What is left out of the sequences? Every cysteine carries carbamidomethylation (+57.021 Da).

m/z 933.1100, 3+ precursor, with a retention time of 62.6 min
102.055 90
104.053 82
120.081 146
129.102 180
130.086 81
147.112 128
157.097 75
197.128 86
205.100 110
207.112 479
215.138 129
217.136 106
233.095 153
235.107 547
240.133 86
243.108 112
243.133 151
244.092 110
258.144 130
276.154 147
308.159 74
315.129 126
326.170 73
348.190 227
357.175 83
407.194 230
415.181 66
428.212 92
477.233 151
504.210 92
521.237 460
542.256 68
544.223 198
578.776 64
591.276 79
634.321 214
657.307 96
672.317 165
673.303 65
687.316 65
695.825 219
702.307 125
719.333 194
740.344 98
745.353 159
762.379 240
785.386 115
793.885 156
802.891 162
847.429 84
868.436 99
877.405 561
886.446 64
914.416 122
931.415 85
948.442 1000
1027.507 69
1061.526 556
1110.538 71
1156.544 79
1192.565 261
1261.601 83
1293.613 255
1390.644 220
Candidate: SFLENQKPTSEEITMIADQLNMEK picked at isotope +1 (90%)
Molecular formula: C119H194N30O43S2 | Theoretical neutral mass: 2795.3357 Da | Bonds covered: 19 of 23 | Source protein: POU domain, class 2, transcription factor 1 (POU2F1, P14859) | Residues: 397-420 | Taxon: Homo sapiens | Observed mass: 2796.308 Da (M+1 peak) | Order not fixed by the main ion series: S1-F2, P8-E11
Interpreted peaks: 102.055 -> Imm-E, 104.053 -> Imm-M, 120.081 -> Imm-F, 129.102 -> y(1)-H2O, 130.086 -> y(1)-NH3, 147.112 -> y(1), 197.128 -> int IT-H2O, 205.100 -> int TM-CO, 207.112 -> a(2), 215.138 -> int IT, 233.095 -> int TM, 235.107 -> b(2), 243.108 -> int NQ, 243.133 -> int LE, 244.092 -> int EN, 258.144 -> y(2)-H2O, 276.154 -> y(2), 315.129 -> int ADQ, 348.190 -> b(3), 357.175 -> int LEN, 407.194 -> y(3), 415.181 -> int PTSE, 428.212 -> int IADQ, 477.233 -> b(4), 504.210 -> y(4)-NH3, 521.237 -> y(4), 544.223 -> int PTSEE, 591.276 -> b(5), 634.321 -> y(5), 657.307 -> int PTSEEI, 687.316 -> b(12)-NH3²⁺, 695.825 -> b(12)²⁺, 702.307 -> b(6)-NH3, 719.333 -> b(6), 745.353 -> y(6)-NH3, 762.379 -> y(6), 793.885 -> b(14)-H2O²⁺, 802.891 -> b(14)²⁺, 847.429 -> b(7), 877.405 -> y(7), 931.415 -> y(8)-NH3, 948.442 -> y(8), 1061.526 -> y(9), 1192.565 -> y(10), 1261.601 -> b(11), 1293.613 -> y(11), 1390.644 -> b(12)

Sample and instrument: Sampled organism(s): Homo sapiens. Experimental condition: strain: HEK293; material: cells; extract: total proteome; method: SILAC labelling; fraction: 02. Peptides were generated by digestion with trypsin. The peptide ions were fragmented by HCD.